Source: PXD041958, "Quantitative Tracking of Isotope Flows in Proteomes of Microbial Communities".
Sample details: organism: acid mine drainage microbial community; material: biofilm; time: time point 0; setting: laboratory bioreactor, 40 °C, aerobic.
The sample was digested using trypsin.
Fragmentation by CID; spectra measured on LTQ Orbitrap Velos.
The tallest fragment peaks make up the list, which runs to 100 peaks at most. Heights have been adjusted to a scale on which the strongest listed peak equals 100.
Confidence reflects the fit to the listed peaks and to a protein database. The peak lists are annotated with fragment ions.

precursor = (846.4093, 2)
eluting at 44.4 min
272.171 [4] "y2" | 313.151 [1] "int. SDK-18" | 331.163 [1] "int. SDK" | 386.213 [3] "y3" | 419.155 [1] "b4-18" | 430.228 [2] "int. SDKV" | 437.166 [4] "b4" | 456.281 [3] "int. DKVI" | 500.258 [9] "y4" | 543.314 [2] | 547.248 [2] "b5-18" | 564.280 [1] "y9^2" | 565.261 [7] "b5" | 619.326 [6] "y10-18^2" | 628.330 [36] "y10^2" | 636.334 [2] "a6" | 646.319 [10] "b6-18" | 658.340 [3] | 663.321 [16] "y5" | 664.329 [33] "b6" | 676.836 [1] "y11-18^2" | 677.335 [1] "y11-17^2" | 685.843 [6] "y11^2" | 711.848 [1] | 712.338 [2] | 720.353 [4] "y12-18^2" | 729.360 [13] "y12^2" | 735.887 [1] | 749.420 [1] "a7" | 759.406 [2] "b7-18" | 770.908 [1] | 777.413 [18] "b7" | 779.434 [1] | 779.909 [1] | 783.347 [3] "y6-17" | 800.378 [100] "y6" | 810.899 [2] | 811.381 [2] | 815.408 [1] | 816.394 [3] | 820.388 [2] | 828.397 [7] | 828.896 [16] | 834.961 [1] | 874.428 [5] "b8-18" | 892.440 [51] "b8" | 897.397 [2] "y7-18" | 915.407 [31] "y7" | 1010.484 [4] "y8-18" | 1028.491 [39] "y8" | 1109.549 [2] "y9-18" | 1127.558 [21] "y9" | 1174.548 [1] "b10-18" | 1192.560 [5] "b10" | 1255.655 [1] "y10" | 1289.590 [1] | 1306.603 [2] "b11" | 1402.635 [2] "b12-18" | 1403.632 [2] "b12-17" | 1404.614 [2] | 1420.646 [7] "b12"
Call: AYSDKVIDHYNNPR, 99%
Modified residues: none
Chemical formula: C74H110N22O24
Precursor mass error: -1.4 ppm
Share of listed intensity explained: 90%
Cleavages seen: 11 of 13
Residues whose order the peaks leave open: A1-Y2, P13-R14